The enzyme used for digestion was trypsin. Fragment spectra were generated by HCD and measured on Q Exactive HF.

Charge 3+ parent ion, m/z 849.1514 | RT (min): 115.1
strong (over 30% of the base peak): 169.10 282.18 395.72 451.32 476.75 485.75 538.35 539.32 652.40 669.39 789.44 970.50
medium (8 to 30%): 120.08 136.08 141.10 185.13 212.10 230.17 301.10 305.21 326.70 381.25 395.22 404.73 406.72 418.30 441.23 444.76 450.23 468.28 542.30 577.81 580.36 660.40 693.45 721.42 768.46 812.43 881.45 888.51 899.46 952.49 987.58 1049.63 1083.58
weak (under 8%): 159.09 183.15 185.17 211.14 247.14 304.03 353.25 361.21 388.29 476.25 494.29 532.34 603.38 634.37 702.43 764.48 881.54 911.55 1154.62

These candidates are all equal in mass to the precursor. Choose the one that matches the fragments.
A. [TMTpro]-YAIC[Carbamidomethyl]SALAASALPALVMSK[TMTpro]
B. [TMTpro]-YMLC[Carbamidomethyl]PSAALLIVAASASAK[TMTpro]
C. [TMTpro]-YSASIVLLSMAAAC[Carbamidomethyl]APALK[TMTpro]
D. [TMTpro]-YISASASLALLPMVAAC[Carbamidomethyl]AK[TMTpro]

A, [TMTpro]-YAIC[Carbamidomethyl]SALAASALPALVMSK[TMTpro].

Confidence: near certain
Fragment matches:
y1	451.32
y2	538.35
y3	669.39
y4	768.46
y5	881.54
y7	1049.63
b1	468.28
b2	539.32
b3	652.40
b4	812.43
b5	899.46
b6	970.50
b7	1083.58
b8	1154.62
b5-H2O	881.45
b6-H2O	952.49
internal ALP	282.18
internal PALV	381.25
imm. Y	136.08
whole tag	305.21